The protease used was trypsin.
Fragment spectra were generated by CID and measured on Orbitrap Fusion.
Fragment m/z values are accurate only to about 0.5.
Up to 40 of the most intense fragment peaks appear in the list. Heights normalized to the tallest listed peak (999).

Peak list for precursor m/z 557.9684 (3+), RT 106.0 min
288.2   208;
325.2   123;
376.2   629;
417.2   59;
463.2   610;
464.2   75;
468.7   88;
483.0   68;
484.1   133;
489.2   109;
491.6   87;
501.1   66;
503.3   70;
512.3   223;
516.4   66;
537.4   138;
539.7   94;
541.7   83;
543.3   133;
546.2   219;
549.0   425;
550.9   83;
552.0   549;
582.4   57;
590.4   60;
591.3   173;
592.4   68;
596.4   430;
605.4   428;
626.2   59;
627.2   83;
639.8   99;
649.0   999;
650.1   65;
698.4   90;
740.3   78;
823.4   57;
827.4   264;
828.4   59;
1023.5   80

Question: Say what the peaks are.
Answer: b(12)^2 at 649.0; y(1) at 376.2; y(2) at 463.2; precursor-18^3 at 552.0; b(11)^2 at 605.4; b(10)^2 at 512.3; y(3)^2 at 325.2; b(12)-18^2 at 639.8; y(7)^2 at 539.7; b(9)^2 at 468.7; b(10) at 1023.5; b(10)-18^2 at 503.3; y(6)^2 at 483.0; b(8) at 823.4

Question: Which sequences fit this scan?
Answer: GHTADLLDLSWSK(+229.16)
Conf.: 0.99
Lower-ranked matches: none

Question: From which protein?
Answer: WD repeat-containing protein 44 (WDR44, Q5JSH3), residues 605 to 617.